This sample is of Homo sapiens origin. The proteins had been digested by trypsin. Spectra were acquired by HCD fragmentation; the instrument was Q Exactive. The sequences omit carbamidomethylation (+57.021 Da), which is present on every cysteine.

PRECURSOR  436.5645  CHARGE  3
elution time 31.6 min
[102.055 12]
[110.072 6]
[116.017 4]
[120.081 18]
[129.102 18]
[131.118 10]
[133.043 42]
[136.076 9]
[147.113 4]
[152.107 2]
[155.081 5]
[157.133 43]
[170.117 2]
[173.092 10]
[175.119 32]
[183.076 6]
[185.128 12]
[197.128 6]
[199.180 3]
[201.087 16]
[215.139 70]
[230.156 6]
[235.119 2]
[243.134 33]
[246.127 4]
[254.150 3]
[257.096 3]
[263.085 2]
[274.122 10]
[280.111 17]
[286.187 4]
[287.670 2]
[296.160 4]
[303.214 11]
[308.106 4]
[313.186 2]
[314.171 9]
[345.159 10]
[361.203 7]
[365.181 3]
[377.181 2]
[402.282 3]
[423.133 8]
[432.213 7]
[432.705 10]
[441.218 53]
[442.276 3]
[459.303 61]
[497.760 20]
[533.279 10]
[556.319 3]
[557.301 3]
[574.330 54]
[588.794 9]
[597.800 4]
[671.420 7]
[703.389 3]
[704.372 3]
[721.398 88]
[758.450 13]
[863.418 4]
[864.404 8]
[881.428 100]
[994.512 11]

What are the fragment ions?
175.119 is y(1) +R, 303.214 is y(2) +K, 402.282 is y(3) +V, 459.303 is y(4) +G, 230.156 is y(4)++, 574.330 is y(5) +D, 287.670 is y(5)++, 721.398 is y(6) +F, 361.203 is y(6)++, 881.428 is y(7) +C, 441.218 is y(7)++, 994.512 is y(8) +L, 497.760 is y(8)++, 533.279 is y(9)++ +A, 597.800 is y(10)++ +E, 243.134 is b(2) +LE, 314.171 is b(3) +A, 286.187 is y(2)-NH3, 442.276 is y(4)-NH3, 556.319 is y(5)-H2O, 557.301 is y(5)-NH3, 703.389 is y(6)-H2O, 704.372 is y(6)-NH3, 863.418 is y(7)-H2O, 864.404 is y(7)-NH3, 432.213 is y(7)-H2O++, 432.705 is y(7)-NH3++, 588.794 is y(10)-H2O++, 296.160 is b(3)-H2O, 215.139 is a(2), 157.133 is int(AL-CO), 173.092 is int(EA-CO), 183.076 is int(EA-H2O), 185.128 is int(AL), 201.087 is int(EA), 246.127 is int(LC-CO), 274.122 is int(LC), 280.111 is int(CF-CO), 308.106 is int(CF), 345.159 is int(ALC), 423.133 is int(CFD), 102.055 is immonium E, 120.081 is immonium F, 133.043 is immonium C(cam)

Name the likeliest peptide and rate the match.
1. LEALCFDGVKR | high, 99%

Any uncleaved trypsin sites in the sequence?
1 (after K10).

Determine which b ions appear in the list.
b2 and b3.